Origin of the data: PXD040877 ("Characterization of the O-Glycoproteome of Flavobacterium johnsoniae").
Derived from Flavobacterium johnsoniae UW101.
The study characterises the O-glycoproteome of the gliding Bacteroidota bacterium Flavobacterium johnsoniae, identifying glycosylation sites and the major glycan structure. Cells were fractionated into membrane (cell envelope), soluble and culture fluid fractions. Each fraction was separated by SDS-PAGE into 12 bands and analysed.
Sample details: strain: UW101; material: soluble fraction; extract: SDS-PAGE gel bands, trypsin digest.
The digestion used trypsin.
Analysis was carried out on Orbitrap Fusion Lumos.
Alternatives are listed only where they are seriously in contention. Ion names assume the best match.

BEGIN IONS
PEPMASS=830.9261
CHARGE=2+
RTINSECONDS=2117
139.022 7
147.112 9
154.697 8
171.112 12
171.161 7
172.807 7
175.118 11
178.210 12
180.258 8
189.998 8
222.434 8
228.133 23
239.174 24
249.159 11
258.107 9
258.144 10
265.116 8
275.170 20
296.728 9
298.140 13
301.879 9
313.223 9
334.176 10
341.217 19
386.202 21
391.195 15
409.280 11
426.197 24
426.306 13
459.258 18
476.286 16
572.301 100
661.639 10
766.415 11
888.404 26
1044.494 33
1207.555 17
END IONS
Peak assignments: 147.112 y1 +K, 275.170 y2 +Q, 572.301 y5 +PAE, 888.404 y8 +SND, 1044.494 y10 +GV, 1207.555 y11 +Y, 171.112 b2 +LG, 341.217 b4 +IG, 258.144 y2-17, 386.202 y3-18, 313.223 a4, 228.133 internal-GIG, 258.107 internal-EQ, 298.140 internal-PAE, 334.176 internal-GLY, 391.195 internal-GLYG, 426.197 internal-PAEQ
Sequence: LGIGLYGVSNDPAEQK (0.99)
Elemental formula: C73H117N19O25 | Monoisotopic mass: 1659.8468 Da | Error: -5.5 ppm | Cleavages seen: 8 of 15 | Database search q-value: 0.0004 | Species: Flavobacterium johnsoniae | Residues the ladder does not order: L1-G2, I3-G4, G7-V8, S9-D11, P12-E14